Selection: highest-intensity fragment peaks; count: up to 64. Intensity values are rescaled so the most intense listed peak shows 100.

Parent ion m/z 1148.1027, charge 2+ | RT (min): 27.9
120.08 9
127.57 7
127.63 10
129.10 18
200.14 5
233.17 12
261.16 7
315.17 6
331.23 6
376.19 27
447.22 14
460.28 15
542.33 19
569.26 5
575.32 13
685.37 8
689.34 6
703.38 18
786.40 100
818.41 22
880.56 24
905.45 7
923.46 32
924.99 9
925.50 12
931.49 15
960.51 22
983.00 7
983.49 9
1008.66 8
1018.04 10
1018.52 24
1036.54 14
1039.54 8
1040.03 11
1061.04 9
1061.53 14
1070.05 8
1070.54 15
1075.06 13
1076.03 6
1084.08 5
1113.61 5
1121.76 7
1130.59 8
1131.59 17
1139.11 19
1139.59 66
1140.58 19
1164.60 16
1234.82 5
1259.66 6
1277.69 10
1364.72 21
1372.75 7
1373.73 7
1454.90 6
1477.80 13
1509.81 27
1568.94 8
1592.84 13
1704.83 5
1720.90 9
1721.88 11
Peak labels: [(331.23, "y3 +LAK"), (460.28, "y4 +E"), (689.34, "y6 +ND"), (786.40, "y7 +P"), (923.46, "y8 +H"), (1036.54, "y9 +L"), (1164.60, "y10 +Q"), (1277.69, "y11 +I"), (1364.72, "y12 +S"), (1477.80, "y13 +L"), (1592.84, "y14 +D"), (924.99, "y16(2+) +KQ"), (960.51, "y17(2+) +A"), (1018.04, "y18(2+) +D"), (261.16, "b2 +FI"), (376.19, "b3 +D"), (447.22, "b4 +A"), (575.32, "b5 +K"), (703.38, "b6 +Q"), (818.41, "b7 +D"), (931.49, "b8 +L"), (1018.52, "b9 +S"), (1259.66, "b11 +IQ"), (1372.75, "b12 +L"), (1509.81, "b13 +H"), (1720.90, "b15 +PN"), (983.00, "b17(2+) +DE"), (1039.54, "b18(2+) +L"), (1075.06, "b19(2+) +A"), (129.10, "y1-H2O"), (200.14, "y2-H2O"), (905.45, "y8-H2O"), (685.37, "b6-H2O"), (1113.61, "b10-H2O"), (233.17, "a2"), (1139.11, "prec-H2O(2+)"), (1139.59, "prec-NH3(2+)"), (315.17, "internal DAK"), (569.26, "internal PNDEL"), (120.08, "imm(F)"), (925.50, "y16(2+) isotope"), (983.49, "b17(2+) isotope"), (1040.03, "b18(2+) isotope")]
Call: FIDAKQDLSIQLHPNDELAK
Confidence: 99%
Mods: none | Monoisotopic mass: 2294.1907 Da | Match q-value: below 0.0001 | From protein: Phosphohexomutase (Celly_0511, F0RA17) | Location: 89-108 | Taxon: Cellulophaga lytica | Neutral mass: 2294.191 Da | Order not fixed by the main ion series: F1-I2

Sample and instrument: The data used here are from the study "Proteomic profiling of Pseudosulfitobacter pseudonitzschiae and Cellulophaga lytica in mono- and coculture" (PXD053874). The study's record names Cellulophaga lytica and Pseudosulfitobacter pseudonitzschiae. Experimental condition: material: cells from agar colonies; medium: RMAR agar (1.2% agar). Peptides were produced with trypsin as the protease. Tandem mass spectra were obtained on Orbitrap Exploris 480 by means of HCD fragmentation.